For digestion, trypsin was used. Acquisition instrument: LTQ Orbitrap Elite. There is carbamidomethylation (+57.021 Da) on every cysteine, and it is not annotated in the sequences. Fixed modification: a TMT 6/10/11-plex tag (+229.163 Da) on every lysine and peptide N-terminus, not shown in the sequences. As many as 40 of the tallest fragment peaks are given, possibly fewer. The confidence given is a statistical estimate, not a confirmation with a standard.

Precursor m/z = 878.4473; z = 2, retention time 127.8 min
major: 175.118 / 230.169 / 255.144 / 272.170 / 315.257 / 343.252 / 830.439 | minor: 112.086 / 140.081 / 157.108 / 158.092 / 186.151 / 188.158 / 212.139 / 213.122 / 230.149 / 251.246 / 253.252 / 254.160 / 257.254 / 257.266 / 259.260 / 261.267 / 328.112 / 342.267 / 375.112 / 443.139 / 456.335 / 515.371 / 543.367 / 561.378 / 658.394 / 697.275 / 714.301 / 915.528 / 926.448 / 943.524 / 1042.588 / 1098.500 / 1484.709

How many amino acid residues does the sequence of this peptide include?
Length: 14 residues.

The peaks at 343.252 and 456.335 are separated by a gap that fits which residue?
The gap is 113.083, which matches leucine or isoleucine (L/I), residue mass 113.084.

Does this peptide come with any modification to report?
Yes, the peptide is modified: deamidation on N4.

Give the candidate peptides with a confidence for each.
ILSN[+0.9840]GDIVPDDDPR [confident, 99%]

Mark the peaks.
175.12 [y1] | 272.17 [y2] | 714.30 [y6] | 926.45 [y8] | 1098.50 [y10] | 343.25 [b1] | 456.34 [b2] | 543.37 [b3] | 658.39 [b4] | 830.44 [b6] | 943.52 [b7] | 1042.59 [b8] | 157.11 [y1-H2O] | 158.09 [y1-NH3] | 254.16 [y2-H2O] | 255.14 [y2-NH3] | 697.28 [y6-NH3] | 315.26 [a1] | 515.37 [a3] | 915.53 [a7] | 328.11 [internal PDD] | 375.11 [internal SN[+0.9840]GD] | 443.14 [internal PDDD] | 112.09 [imm. R-NH3] | 230.17 [whole tag]